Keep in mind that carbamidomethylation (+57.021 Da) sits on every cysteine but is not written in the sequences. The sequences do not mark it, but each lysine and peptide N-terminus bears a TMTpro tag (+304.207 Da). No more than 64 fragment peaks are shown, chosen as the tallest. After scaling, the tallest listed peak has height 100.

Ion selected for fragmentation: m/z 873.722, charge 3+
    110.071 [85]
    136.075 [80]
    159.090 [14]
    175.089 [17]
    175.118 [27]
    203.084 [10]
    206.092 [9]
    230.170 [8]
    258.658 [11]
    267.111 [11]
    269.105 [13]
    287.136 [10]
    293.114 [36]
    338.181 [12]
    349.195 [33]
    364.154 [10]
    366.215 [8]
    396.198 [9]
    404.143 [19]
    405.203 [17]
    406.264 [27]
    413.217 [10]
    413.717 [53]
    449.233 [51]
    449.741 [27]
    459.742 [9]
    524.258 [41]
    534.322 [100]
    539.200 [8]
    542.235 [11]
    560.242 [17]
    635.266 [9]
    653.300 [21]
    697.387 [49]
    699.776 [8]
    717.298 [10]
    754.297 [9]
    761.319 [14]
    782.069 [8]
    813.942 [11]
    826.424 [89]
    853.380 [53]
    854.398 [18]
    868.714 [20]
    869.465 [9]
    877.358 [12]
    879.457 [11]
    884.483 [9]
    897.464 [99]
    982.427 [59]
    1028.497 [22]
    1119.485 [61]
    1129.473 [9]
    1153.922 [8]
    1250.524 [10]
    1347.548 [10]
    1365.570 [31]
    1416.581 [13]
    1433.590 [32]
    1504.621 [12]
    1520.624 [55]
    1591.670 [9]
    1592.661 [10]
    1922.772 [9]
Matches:
* TQYEAMASS(-18.01)NMHEAEEWYR (90%)
Modifications: dehydration on S9
Molecular formula: C107[13C]7H164N28[15N]2O37S2
Theoretical neutral mass: 2618.1491 Da
Explained intensity: 70%
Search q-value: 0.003
Protein's organism: Homo sapiens
Observed mass: 2618.144 Da
Order taken from the database: S9-N10, A14-E15
Assigned peaks:
534.322	b2
897.464	b5
826.424	b4
110.071	imm H
136.075	imm Y
1119.485	y8
982.427	y7
1520.624	y12
853.380	y6
697.387	b3
524.258	y3
293.114	internal YE
1433.590	y11
175.118	y1
406.264	b1
1028.497	b6
653.300	y4
175.089	internal AM-CO
560.242	y8 2+
159.090	imm W
269.105	internal MH
1416.581	y11-NH3
338.181	y2
879.457	b5-H2O
267.111	internal HE
717.298	y11 2+
1347.548	y10-NH3
1250.524	y9
1592.661	y13 M+1
203.084	internal AM
869.465	a5
1591.670	y13
1922.772	y16

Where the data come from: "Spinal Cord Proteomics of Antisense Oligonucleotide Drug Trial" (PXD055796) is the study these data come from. The sample derives from Homo sapiens. Sample details: run type: fraction series; material: spinal cord tissue; extract: high-pH reversed-phase peptide fraction; fraction: 54. Protease for the digest: trypsin. MS/MS on Orbitrap Astral, fragmentation by HCD.